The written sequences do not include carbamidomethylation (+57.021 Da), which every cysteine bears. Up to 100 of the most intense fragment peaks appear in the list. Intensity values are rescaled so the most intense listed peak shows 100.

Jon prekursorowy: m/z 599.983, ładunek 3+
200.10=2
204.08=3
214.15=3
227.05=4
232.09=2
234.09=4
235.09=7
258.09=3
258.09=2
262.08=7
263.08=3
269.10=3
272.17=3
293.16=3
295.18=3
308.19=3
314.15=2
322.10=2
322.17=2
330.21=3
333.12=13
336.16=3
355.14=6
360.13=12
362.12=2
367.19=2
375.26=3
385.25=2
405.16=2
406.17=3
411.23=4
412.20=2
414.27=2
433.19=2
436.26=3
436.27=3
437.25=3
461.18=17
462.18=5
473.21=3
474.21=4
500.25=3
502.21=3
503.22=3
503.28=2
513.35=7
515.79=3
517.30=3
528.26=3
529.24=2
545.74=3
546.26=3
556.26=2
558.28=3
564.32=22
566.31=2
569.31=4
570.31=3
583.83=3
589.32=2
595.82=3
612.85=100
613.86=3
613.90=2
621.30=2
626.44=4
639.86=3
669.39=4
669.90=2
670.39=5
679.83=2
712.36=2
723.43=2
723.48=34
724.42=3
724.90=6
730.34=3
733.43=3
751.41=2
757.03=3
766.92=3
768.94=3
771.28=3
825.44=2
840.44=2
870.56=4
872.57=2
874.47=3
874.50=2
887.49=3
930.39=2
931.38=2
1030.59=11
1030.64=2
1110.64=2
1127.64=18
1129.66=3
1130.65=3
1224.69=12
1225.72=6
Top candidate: TCAQLPPCFPIKIPR (almost certain, 99%)
Modified residues: only the fixed ones; Elemental formula: C81H132N22O20S2; Calculated monoisotopic mass: 1796.9430 Da; Bond coverage: 13 of 14; Protein: Eosinophil peroxidase (Epx, P49290); Protein positions: 257-271; Organism: Mus musculus
Annotated peaks:
m/z 234.09: a2
m/z 262.08: b2
m/z 272.17: y2
m/z 333.12: b3
m/z 355.14: int PPC
m/z 360.13: int CAQ
m/z 385.25: y3
m/z 405.16: int PCF
m/z 433.19: a4
m/z 436.26: int QLPP
m/z 461.18: b4
m/z 473.21: int CAQL
m/z 502.21: int PPCF
m/z 513.35: y4
m/z 515.79: y8++
m/z 556.26: b5-H2O
m/z 564.32: y9++
m/z 566.31: y14+++
m/z 612.85: y10++
m/z 626.44: y5
m/z 669.39: y11++
m/z 723.48: y6
m/z 724.90: y12-NH3++
m/z 733.43: y12++
m/z 768.94: y13++
m/z 840.44: y14-NH3++
m/z 870.56: y7
m/z 1030.59: y8
m/z 1110.64: y9-NH3
m/z 1127.64: y9
m/z 1224.69: y10

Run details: The sample was sourced from Mus musculus. Recorded for this sample: material: spleen macrophages; health: beta-thalassemia; genotype: Hbbth3/+ (heterozygous beta1/beta2 globin deletion). Protein cleavage by trypsin. Analysis was carried out on timsTOF Pro 2.